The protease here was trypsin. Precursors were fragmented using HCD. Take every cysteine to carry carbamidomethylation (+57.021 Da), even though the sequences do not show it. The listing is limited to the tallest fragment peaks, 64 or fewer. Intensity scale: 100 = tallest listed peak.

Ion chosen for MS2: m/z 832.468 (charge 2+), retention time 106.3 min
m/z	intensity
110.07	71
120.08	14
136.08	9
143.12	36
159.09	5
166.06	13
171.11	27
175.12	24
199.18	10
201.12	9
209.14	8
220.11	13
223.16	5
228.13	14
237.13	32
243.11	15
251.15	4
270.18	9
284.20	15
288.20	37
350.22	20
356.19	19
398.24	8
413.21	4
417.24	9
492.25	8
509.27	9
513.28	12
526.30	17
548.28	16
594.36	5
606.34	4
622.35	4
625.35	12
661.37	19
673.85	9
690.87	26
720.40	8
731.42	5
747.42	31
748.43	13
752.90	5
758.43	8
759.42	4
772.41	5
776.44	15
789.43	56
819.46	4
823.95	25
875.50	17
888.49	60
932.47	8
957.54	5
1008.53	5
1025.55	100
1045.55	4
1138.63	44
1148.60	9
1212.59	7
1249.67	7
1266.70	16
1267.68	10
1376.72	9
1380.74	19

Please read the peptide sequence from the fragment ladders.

The precursor, m/z 832.468 with charge state 2+, has neutral mass 1662.921 Da.

The y series goes from the C-terminus, and its starting value is water plus a proton (19.018):
y1 175.12: +156.10 = R
y2 288.20: +113.08 = L/I
y3 417.24: +129.04 = E
y4 548.28: +131.04 = M
y5 661.37: +113.09 = L/I
y6 789.43: +128.06 = Q
y7 888.49: +99.06 = V
y8 1025.55: +137.06 = H
y9 1138.63: +113.08 = L/I
y10 1266.70: +128.07 = Q
y11 1380.74: +114.04 = N
MH+ minus the last y ion: 283.19 = a gap of unknown composition

The b-ion series, read from the N-terminus, with a start of 1.007 (one proton):
b2 171.11: +170.10 = a gap that fits A + V, or G + L/I (order open)
b3 284.20: +113.09 = L/I
b4 398.24: +114.04 = N
b5 526.30: +128.06 = Q
b7 776.44: +250.14 = a gap that fits H + L/I (order open)
b8 875.50: +99.06 = V
b? 1376.72: +501.22 = a gap of unknown composition
(MH+ - H2O) less the final b ion: 269.20 = a gap that fits L/I + R (order open)

What the steps support is [gap 170.10]LNQLHVQLMELR; they leave the rest open. L = Leu or Ile.

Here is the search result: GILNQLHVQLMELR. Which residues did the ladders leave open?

- GI: calculated 170.106, observed 170.10
Calculated mass 1662.924 Da; observed 1662.921 Da.

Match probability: 99%
Labelled peaks: [(110.07, "Imm-H"), (143.12, "a2"), (171.11, "b2"), (175.12, "y1"), (209.14, "internal HV-CO"), (223.16, "internal LH-CO"), (228.13, "internal LN"), (237.13, "internal HV"), (243.11, "internal NQ"), (251.15, "internal LH"), (284.20, "b3"), (288.20, "y2"), (350.22, "internal LHV"), (356.19, "internal LNQ"), (398.24, "b4"), (417.24, "y3"), (509.27, "b5-NH3"), (513.28, "y8++"), (526.30, "b5"), (548.28, "y4"), (622.35, "b6-NH3"), (625.35, "y10-NH3++"), (661.37, "y5"), (690.87, "y11++"), (747.42, "y12++"), (758.43, "b7-H2O"), (759.42, "b7-NH3"), (772.41, "y6-NH3"), (776.44, "b7"), (789.43, "y6"), (823.95, "precursor-NH3++"), (875.50, "b8"), (888.49, "y7"), (1008.53, "y8-NH3"), (1025.55, "y8"), (1138.63, "y9"), (1249.67, "y10-NH3"), (1266.70, "y10"), (1376.72, "b12"), (1380.74, "y11")]